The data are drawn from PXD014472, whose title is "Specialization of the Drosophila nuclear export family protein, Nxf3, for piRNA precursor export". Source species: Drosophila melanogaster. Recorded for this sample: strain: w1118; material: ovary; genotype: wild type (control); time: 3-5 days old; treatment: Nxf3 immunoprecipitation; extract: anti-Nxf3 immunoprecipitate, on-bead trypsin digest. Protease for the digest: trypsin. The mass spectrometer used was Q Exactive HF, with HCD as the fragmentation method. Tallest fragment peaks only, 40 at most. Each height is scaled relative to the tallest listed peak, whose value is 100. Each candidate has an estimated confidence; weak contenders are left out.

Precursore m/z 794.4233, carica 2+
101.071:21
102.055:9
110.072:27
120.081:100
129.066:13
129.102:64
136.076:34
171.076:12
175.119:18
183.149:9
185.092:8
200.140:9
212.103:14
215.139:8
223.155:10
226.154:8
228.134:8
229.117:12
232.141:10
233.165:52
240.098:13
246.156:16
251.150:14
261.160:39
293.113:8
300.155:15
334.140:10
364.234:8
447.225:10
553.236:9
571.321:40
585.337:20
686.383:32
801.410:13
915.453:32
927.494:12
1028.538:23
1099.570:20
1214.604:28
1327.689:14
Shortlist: {"FLIDALNDTPLEAR": 0.99}
Monoisotopic mass: 1586.8304 Da | Neutral mass: 1586.832 Da
Annotated peaks: imm. F 120.081 | a2 233.165 | b2 261.160 | y6 686.383 | y8 915.453 | y11 1214.604 | y9 1028.538 | y10 1099.570 | y5 585.337 | y1 175.119 | y2 246.156 | int. IDA 300.155 | y12 1327.689 | y7 801.410 | int. ID 229.117 | int. LN-28 200.140 | imm. E 102.055 | int. LN 228.134